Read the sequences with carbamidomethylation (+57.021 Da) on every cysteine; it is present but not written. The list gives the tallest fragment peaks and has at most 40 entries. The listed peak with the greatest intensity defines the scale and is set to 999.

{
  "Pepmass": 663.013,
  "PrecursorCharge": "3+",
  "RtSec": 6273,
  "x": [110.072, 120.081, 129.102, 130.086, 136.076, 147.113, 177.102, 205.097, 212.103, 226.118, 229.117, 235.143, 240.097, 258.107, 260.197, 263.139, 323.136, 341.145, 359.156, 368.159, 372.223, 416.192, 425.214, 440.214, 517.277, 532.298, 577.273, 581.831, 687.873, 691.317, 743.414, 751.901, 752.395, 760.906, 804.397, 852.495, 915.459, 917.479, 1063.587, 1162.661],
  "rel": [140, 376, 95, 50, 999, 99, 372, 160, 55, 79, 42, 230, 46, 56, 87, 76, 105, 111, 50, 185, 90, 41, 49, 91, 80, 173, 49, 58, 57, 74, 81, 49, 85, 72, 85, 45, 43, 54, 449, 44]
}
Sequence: GFYVEQTVPNHEVNILK
Probability: 99%
Molecular formula: C91H139N23O27 | Bonds covered: 8 of 16 | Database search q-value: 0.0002 | Residues whose order the peaks leave open: G1-F2, E5-T7, P9-N10, H11-I15
Fragment ions:
m/z 110.072: imm(H)
m/z 120.081: imm(F)
m/z 129.102: y(1)-H2O
m/z 130.086: y(1)-NH3
m/z 136.076: imm(Y)
m/z 147.113: y(1)
m/z 177.102: a(2)
m/z 205.097: b(2)
m/z 212.103: internal PN
m/z 229.117: internal VE
m/z 235.143: internal YV-CO
m/z 240.097: internal EQ-H2O
m/z 258.107: internal EQ
m/z 260.197: y(2)
m/z 263.139: internal YV
m/z 341.145: internal EQT-H2O
m/z 359.156: internal EQT
m/z 368.159: b(3)
m/z 532.298: y(9)²⁺
m/z 577.273: internal PNHEV
m/z 581.831: y(10)²⁺
m/z 687.873: y(12)-NH3²⁺
m/z 691.317: internal PNHEVN
m/z 751.901: y(13)-H2O²⁺
m/z 752.395: y(13)-NH3²⁺
m/z 760.906: y(13)²⁺
m/z 852.495: y(7)
m/z 1063.587: y(9)
m/z 1162.661: y(10)

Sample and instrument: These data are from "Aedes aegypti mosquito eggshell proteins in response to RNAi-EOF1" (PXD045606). This sample is of Aedes aegypti aegypti origin. Aedes aegypti females were injected with dsRNA against eggshell organizing factor 1 (EOF1) or a firefly luciferase control, then blood fed. Eggshells from mature follicles were isolated and their proteins compared by proteomics to find proteins changed by EOF1 knockdown. Sample conditions: material: eggshell from mature ovarian follicles; extract: 6 M guanidine hydrochloride extraction, gel band; time: 4 days after blood meal. The enzyme used for digestion was trypsin. Mass spectrometer: Q Exactive Plus.